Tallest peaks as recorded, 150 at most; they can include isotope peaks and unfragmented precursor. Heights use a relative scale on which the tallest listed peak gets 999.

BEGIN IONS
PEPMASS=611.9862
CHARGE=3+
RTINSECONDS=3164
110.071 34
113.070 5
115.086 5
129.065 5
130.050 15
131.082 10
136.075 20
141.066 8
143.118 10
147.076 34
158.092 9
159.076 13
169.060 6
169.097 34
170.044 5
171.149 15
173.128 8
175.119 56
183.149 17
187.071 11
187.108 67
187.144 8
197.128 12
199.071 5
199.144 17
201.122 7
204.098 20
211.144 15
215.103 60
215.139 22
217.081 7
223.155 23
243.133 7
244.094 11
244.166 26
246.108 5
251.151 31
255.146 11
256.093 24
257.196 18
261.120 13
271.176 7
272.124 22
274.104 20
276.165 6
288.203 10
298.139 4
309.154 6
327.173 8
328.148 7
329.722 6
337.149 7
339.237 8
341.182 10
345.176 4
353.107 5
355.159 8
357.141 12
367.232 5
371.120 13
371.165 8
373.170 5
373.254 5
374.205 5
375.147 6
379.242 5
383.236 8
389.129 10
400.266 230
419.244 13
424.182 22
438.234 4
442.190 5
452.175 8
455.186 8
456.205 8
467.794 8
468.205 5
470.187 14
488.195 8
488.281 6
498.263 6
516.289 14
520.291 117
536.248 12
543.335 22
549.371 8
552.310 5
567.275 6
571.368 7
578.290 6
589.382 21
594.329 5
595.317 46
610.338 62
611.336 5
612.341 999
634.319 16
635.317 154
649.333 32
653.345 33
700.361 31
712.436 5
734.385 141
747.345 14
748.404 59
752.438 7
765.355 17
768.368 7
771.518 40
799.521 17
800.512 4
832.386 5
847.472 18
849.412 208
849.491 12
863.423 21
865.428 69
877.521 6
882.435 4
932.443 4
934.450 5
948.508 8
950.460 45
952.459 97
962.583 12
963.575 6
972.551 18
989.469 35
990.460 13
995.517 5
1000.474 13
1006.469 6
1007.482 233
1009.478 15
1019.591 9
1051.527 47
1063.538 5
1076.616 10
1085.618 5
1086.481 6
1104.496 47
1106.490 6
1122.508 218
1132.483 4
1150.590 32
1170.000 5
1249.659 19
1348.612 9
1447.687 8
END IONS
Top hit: ELENVVVVSPDHGGVQR
Estimated probability: 90%
Other contenders: none found
PTMs: none; Formula: C78H128N24O27; Matched intensity: 10%; Backbone bonds with an ion: 10 of 16; Observed mass: 1832.937 Da; Order not shown by the fragments: E1-L2, E3-V5, G13-Q16
Fragment assignments: 952.459 -> y9; 865.428 -> y8; 175.119 -> y1; 1051.527 -> y10; 110.071 -> imm(H); 653.345 -> y6; 1150.590 -> y11; 215.139 -> a2; 1249.659 -> y12; 516.289 -> y5; 158.092 -> y1-NH3; 327.173 -> y6++; 768.368 -> y7; 243.133 -> b2; 567.275 -> b5-H2O; 468.205 -> b4-H2O; 934.450 -> y9-H2O

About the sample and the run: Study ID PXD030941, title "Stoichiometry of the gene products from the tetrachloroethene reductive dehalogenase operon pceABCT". Sonication lysis, ultracentrifugation into soluble and membrane fractions, RapiGest, reduction/alkylation, Trypsin/LysC digestion, C18 stage tip; nanoLC C18 150 min gradient on Orbitrap Exploris 480, DDA top10 HCD. Protease: trypsin. MS instrument: Orbitrap Exploris 480.